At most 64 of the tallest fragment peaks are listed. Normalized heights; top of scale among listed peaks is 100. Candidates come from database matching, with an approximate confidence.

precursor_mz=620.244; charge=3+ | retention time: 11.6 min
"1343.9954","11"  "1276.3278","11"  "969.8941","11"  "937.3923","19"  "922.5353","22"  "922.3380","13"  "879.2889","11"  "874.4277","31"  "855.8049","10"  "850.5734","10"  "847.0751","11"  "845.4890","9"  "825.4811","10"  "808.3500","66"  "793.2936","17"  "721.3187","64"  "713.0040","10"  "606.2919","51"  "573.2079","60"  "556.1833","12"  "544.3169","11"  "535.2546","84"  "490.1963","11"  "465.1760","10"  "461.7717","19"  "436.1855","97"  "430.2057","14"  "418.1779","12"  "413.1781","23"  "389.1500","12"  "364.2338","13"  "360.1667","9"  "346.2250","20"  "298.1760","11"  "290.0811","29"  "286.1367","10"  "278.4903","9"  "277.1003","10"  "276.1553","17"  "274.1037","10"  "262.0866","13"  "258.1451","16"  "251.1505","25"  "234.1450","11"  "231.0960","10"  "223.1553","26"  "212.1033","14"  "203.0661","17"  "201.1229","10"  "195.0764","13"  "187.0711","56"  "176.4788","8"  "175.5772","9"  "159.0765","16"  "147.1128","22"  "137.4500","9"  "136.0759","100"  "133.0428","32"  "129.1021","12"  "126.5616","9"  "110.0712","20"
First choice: NPSNC[Carbamidomethyl]YGEESN[Deamidated]AVC[Carbamidomethyl]EK
Confidence in the match: very high
Chemical formula: C73H111N21O32S2; Explained intensity: 67%; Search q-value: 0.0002; From protein: Alpha-2-macroglobulin (A2M, Q7SIH1); Taxon: Bos taurus
Assigned peaks:
"1343.9954","11"[?]  "1276.3278","11"[?]  "969.8941","11"[?]  "937.3923","19"[y_8]  "922.5353","22"[?]  "922.3380","13"[b_8]  "879.2889","11"[?]  "874.4277","31"[?]  "855.8049","10"[?]  "850.5734","10"[?]  "847.0751","11"[?]  "845.4890","9"[?]  "825.4811","10"[?]  "808.3500","66"[y_7]  "793.2936","17"[b_7]  "721.3187","64"[y_6]  "713.0040","10"[?]  "606.2919","51"[y_5]  "573.2079","60"[b_5]  "556.1833","12"[b_5-NH3]  "544.3169","11"[?]  "535.2546","84"[y_4]  "490.1963","11"[?]  "465.1760","10"[?]  "461.7717","19"[?]  "436.1855","97"[y_3]  "430.2057","14"[?]  "418.1779","12"[y_3-H2O]  "413.1781","23"[b_4]  "389.1500","12"[internal VC[Carbamidomethyl]E]  "364.2338","13"[?]  "360.1667","9"[?]  "346.2250","20"[?]  "298.1760","11"[?]  "290.0811","29"[internal C[Carbamidomethyl]E]  "286.1367","10"[?]  "278.4903","9"[?]  "277.1003","10"[?]  "276.1553","17"[y_2]  "274.1037","10"[internal SN[Deamidated]A]  "262.0866","13"[internal C[Carbamidomethyl]E-CO]  "258.1451","16"[y_2-H2O]  "251.1505","25"[?]  "234.1450","11"[?]  "231.0960","10"[?]  "223.1553","26"[?]  "212.1033","14"[b_2]  "203.0661","17"[internal SN[Deamidated]]  "201.1229","10"[?]  "195.0764","13"[b_2-NH3]  "187.0711","56"[internal GE]  "176.4788","8"[?]  "175.5772","9"[?]  "159.0765","16"[internal GE-CO]  "147.1128","22"[y_1]  "137.4500","9"[?]  "136.0759","100"[imm Y]  "133.0428","32"[imm C(cam)]  "129.1021","12"[y_1-H2O]  "126.5616","9"[?]  "110.0712","20"[?]

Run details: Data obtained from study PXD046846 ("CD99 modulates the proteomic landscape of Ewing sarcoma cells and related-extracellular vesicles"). The sample was taken from Homo sapiens. Sample conditions: strain: TC-71; material: extracellular vesicles from cell culture medium; health: Ewing sarcoma; medium: IMDM with 10% vesicle-depleted fetal bovine serum; time: 24 h conditioning; extract: RIPA lysate, tryptic digest. The proteins were cleaved with trypsin. Data acquired on Q Exactive.